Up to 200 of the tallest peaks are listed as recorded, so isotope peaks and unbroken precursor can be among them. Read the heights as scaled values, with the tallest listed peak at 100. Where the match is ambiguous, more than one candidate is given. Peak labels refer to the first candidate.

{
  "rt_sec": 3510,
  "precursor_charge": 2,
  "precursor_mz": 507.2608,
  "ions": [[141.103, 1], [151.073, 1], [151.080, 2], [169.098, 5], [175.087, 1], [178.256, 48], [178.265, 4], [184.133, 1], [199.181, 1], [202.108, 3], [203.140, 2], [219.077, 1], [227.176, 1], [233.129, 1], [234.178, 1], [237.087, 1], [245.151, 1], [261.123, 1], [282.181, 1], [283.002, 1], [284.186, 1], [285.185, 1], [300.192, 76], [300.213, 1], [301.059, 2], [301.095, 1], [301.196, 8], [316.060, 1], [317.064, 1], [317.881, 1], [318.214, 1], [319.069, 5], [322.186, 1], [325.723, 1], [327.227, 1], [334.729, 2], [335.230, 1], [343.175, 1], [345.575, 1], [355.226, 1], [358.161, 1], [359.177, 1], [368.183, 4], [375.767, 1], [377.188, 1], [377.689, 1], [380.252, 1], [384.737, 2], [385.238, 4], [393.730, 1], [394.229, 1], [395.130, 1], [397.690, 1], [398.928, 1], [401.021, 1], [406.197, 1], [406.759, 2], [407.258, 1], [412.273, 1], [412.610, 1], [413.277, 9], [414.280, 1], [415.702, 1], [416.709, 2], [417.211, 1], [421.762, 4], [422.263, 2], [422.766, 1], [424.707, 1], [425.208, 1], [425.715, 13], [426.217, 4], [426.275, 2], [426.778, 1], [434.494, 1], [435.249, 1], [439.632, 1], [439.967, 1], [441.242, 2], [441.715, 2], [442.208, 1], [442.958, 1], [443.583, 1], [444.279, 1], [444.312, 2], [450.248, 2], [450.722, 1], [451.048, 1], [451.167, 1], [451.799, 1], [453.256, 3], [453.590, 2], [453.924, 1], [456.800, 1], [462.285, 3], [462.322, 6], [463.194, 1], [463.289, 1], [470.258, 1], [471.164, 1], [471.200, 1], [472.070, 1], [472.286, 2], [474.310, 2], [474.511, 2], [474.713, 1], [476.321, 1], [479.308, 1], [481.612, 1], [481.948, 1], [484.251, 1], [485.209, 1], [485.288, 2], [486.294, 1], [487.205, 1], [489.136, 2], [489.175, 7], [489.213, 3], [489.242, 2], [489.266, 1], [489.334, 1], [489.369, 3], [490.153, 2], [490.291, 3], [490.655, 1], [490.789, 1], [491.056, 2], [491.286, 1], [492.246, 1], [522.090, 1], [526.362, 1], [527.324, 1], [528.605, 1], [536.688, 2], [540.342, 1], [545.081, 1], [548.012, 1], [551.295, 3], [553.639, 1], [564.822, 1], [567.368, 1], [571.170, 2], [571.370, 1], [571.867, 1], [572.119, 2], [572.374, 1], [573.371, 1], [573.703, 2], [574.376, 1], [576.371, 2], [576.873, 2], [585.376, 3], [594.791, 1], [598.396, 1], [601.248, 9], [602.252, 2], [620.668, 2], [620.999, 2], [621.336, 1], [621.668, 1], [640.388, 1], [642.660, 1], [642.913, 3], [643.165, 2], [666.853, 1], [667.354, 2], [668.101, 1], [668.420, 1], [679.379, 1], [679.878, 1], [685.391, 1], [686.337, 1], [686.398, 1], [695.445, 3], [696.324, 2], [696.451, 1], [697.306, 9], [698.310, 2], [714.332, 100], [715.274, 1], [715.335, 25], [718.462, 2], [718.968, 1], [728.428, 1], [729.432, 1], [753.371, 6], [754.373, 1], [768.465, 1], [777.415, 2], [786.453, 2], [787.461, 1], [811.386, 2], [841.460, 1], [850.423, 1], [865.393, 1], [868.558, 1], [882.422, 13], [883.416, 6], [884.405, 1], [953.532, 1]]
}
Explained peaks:
m/z 203.140: y2
m/z 300.192: y3
m/z 413.277: y4
m/z 527.324: y5
m/z 358.161: b3
m/z 487.205: b4
m/z 601.248: b5
m/z 714.332: b6
m/z 811.386: b7
m/z 882.422: b8
m/z 282.181: y3-H2O
m/z 696.324: b6-H2O
m/z 697.306: b6-NH3
m/z 865.393: b8-NH3
m/z 686.337: a6
m/z 141.103: internal PA-CO
m/z 169.098: internal PA
m/z 414.280: y4 isotope
m/z 602.252: b5 isotope
m/z 698.310: b6-NH3 isotope
m/z 715.335: b6 isotope
Assignment: VEEENIPAL [confident]
Explained intensity: 48%; Neutral mass: 1012.507 Da

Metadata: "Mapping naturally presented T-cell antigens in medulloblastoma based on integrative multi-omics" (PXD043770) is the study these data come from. Derived from Homo sapiens. The sample: material: brain tumor tissue; clinical group: medulloblastoma; extract: HLA class I immunoprecipitation (W6/32). Digestion enzyme: none used. The fragmentation method was CID, and the measurements were made on Orbitrap Fusion Lumos.